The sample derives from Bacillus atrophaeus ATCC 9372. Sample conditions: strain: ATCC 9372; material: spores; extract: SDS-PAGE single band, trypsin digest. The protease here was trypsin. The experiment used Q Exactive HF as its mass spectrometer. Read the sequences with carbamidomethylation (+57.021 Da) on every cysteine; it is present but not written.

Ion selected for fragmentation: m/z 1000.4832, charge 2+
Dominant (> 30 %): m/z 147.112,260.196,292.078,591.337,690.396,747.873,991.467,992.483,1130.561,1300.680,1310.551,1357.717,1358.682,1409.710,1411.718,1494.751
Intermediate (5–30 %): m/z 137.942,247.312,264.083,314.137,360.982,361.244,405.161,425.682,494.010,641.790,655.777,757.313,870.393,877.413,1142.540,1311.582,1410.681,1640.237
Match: CMLTHGGIYNYVTETIK (99%)
Mods: only the fixed ones; Chemical formula: C88H138N22O27S2; Calculated mass: 1998.9543 Da; Precursor mass error: -1.2 ppm; Matched intensity: 61%; Backbone bonds with an ion: 12 of 16; Order not shown by the fragments: C1-M2, Y9-Y11, T13-E14
Peaks accounted for: 1357.717 y12 | 747.873 y13++ | 1494.751 y13 | 1130.561 y9 | 260.196 y2 | 991.467 p-H2O++ | 591.337 y5 | 147.112 y1 | 1310.551 b11 | 292.078 b2 | 1300.680 y11 | 690.396 y6 | 870.393 b8 | 264.083 a2 | 757.313 b7 | 405.161 b3 | 655.777 b11++ | 361.244 y3